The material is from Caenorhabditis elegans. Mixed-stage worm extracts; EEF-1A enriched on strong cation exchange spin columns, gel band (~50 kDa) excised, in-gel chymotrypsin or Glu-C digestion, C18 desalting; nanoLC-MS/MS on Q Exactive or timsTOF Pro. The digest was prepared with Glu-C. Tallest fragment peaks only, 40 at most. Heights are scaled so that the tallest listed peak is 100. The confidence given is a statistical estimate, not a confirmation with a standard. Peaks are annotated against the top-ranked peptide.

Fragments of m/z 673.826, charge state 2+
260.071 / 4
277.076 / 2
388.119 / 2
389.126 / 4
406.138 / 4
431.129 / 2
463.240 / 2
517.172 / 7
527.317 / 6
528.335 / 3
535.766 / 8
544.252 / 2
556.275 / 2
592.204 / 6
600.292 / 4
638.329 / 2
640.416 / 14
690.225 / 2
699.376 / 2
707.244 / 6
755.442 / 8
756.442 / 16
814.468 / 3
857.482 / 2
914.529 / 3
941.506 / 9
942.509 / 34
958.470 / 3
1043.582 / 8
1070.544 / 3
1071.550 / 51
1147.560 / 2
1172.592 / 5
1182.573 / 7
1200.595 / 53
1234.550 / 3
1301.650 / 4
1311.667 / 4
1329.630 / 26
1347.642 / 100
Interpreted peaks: 406.14 = y3 +EEE | 592.20 = y5 +GE | 707.24 = y6 +D | 640.42 = b6 | 755.44 = b7 +D | 941.51 = b9 +GE | 1070.54 = b10 +E | 600.29 = b11^2 +E | 517.17 = y4-H2O | 1182.57 = b11-NH3
First choice: LSARVLDGEEEE, 90%
PTMs: none; Elemental formula: C55H91N15O24; Monoisotopic mass: 1345.6361 Da; Cleavages seen: 5 of 11; Source protein: Lupus La protein (ssb-1, O01806); Protein positions: 303-314; Residues the ladder does not order: L1-L6, G8-E9